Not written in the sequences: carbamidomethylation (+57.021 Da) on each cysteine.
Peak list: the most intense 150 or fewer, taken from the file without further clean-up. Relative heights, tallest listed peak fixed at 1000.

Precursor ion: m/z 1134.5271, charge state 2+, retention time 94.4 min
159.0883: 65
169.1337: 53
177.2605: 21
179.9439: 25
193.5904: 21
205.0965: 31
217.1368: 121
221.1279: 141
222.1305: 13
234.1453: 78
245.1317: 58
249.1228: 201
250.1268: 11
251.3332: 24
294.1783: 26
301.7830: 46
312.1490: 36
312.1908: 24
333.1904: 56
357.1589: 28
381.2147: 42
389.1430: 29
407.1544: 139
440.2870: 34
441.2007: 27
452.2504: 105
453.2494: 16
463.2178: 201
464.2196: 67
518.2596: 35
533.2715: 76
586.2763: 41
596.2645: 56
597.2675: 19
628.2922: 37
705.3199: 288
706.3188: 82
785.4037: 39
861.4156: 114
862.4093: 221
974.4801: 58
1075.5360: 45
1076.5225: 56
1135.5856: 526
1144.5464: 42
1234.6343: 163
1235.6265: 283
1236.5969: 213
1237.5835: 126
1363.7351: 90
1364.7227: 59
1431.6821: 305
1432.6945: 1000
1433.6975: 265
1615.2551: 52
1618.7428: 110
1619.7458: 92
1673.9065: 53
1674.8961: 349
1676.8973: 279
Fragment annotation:
333.1904,y2
533.2715,y4
705.3199,y6
861.4156,y8
974.4801,y9
1075.5360,y10
1431.6821,y13
245.1317,b2
217.1368,a2
159.0883,imm(W)
706.3188,y6 iso1
Proposed sequence: IMFGSDWPVCTLGVGDEAWK
Chance of being right: 90%
Elemental formula: C103H150N24O30S2
Matched intensity: 18%
Protein: Amidohydrolase-related domain-containing protein (SMACR_03114, A0A8S9A0P8)
Organism: Sordaria macrospora
Observed mass: 2267.040 Da
Residues the ladder does not order: I1-M2, F3-W7, P8-C10, G13-V14, G15-D16, E17-A18, W19-K20

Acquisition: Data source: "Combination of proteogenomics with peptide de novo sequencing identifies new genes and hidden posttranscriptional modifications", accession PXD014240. Source organism: Sordaria macrospora. Conditions of this sample: strain: R19027 (wild type); genotype: wild type; genome: PRJNA391581; material: mycelium; time: 7 days; medium: BMM liquid medium; method: trypsin digestion, pH 8. The digest was prepared with trypsin.